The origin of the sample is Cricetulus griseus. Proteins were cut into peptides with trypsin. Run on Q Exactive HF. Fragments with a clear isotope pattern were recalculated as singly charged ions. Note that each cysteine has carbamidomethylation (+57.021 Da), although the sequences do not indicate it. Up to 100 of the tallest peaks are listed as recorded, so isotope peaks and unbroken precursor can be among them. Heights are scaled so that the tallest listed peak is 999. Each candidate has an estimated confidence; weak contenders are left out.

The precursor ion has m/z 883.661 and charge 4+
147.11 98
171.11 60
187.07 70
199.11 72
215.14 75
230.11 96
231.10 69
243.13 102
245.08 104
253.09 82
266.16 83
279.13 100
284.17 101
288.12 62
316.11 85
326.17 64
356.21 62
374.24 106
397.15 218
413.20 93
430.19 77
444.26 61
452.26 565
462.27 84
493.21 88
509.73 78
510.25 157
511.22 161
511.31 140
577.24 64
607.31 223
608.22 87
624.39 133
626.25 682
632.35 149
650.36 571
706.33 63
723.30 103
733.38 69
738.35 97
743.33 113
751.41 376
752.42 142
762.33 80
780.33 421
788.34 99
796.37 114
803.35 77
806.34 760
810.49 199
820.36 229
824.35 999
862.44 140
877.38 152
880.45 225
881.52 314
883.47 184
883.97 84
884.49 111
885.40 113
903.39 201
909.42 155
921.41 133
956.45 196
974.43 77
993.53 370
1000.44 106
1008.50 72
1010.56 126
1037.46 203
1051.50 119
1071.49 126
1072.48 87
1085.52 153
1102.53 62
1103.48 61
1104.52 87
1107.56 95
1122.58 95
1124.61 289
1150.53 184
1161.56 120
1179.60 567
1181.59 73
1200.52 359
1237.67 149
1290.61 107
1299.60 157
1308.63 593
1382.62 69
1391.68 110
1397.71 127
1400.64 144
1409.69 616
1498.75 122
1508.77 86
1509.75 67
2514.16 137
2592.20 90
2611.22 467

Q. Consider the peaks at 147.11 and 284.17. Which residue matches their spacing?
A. Gap: 137.06 | Match: histidine (H) | Residue mass: 137.06

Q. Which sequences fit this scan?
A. {"TQGSHDPTPPPSLDMFADEVTEGELETPTPAHK": "99%"}

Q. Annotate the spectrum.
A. y(1)+ (147.11), internal PT-CO (171.11), internal AD (187.07), internal PT (199.11), internal EL-CO (215.14), b(2)+ (230.11), internal TE (231.10), internal EL (243.13), internal DE (245.08), internal HD (253.09), y(2)-H2O+ (266.16), y(2)+ (284.17), internal TEG (288.12), internal ADE (316.11), internal GSHD (397.15), internal PSLD (413.20), y(4)+ (452.26), b(5)-H2O+ (493.21), b(10)++ (509.73), internal PPSLD (510.25), b(5)+ (511.22), internal PPPSLD (607.31), b(6)+ (626.25), y(6)-H2O+ (632.35), y(6)+ (650.36), b(7)+ (723.30), y(7)+ (751.41), b(8)-H2O+ (806.34), b(8)+ (824.35), y(8)-H2O+ (862.44), y(8)+ (880.45), b(9)-H2O+ (903.39), b(9)+ (921.41), y(9)+ (993.53), b(10)-H2O+ (1000.44), y(19)++ (1051.50), b(21)-H2O++ (1103.48), y(10)+ (1122.58), y(11)+ (1179.60), y(12)+ (1308.63), y(13)-H2O+ (1391.68), y(13)+ (1409.69), y(14)+ (1508.77), y(23)+ (2514.16), y(24)+ (2611.22)

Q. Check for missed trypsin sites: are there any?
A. No site was missed.

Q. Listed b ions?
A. b2, b5, b6, b7, b8, b9 and b10.

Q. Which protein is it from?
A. CD2 antigen cytoplasmic tail-binding protein 2 (Cd2bp2, G3IN68), residues 236 to 268.

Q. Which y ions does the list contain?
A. y1, y2, y4, y6, y7, y8, y9, y10, y11, y12, y13, y14, y19, y23 and y24.